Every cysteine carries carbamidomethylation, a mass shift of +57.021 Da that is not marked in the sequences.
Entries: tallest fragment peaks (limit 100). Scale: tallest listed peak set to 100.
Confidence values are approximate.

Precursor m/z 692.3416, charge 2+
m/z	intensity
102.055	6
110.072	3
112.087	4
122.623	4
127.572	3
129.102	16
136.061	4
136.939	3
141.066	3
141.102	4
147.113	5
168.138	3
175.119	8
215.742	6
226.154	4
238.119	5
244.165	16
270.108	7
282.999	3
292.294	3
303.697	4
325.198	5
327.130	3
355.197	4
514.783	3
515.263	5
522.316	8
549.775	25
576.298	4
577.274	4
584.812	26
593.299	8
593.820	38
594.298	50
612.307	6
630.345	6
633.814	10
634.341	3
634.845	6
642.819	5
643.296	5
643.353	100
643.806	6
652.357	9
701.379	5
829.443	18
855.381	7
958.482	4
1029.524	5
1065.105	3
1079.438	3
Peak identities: nothing assigned
Suggested sequence: no reliable match
Measured neutral mass: 1382.669 Da

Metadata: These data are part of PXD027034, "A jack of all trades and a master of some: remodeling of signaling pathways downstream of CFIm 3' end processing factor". The biological source of the sample is Homo sapiens. Conditions of this sample: material: cultured cells (cell line). Instrument for these spectra: Q Exactive HF.